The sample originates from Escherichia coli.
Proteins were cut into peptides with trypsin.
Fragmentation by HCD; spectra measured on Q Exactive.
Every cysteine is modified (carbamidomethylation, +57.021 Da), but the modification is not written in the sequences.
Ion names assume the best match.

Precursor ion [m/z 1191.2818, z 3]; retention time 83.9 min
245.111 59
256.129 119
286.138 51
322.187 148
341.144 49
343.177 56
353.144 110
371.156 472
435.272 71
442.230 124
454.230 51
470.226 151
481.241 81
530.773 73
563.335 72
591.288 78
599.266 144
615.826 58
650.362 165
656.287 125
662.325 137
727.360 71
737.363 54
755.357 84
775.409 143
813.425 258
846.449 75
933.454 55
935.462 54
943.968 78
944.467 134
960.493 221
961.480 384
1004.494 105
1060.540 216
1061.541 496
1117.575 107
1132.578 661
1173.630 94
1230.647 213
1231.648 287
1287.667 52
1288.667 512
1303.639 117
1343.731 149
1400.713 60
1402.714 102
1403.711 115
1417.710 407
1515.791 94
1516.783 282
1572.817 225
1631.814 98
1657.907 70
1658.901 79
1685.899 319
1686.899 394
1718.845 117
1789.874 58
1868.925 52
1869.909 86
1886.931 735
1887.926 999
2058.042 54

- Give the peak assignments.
  y2 = 322.19, y3 = 435.27, y4 = 563.34, y5 = 650.36, y6 = 813.43, y7 = 960.49, y8 = 1061.54, y9 = 1132.58, y10 = 1231.65, y11 = 1288.67, y12 = 1417.71, y13 = 1516.78, y14 = 1631.81, y15 = 1718.85, y16 = 1789.87, y17 = 1886.93, y17++ = 943.97, b3 = 343.18, b9 = 933.45, b10 = 1004.49, b11 = 1117.58, b13 = 1303.64, b14 = 1402.71, b15 = 1515.79, b16 = 1572.82, b17 = 1685.90, y17-H2O = 1868.93, y17-NH3 = 1869.91, y17-NH3++ = 935.46, a17 = 1657.91, int(PAS) = 256.13, int(ADV) = 286.14, int(PDGA) = 341.14, int(PASD) = 371.16, int(PDGAI) = 454.23, int(PASDV) = 470.23, int(PDGAIH) = 591.29, int(PASDVE) = 599.27, y17++ iso1 = 944.47, b14 iso1 = 1403.71, a17 iso1 = 1658.90, b17 iso1 = 1686.90, y17 iso1 = 1887.93

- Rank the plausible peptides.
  {"GWVPDGAIHAIADVLGIPASDVEGVATFYSQIFR": 0.99}

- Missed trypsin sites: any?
  Missed sites: 0.

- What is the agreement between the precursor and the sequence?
  theoretical_mz=1191.2788; error=+2.5 ppm.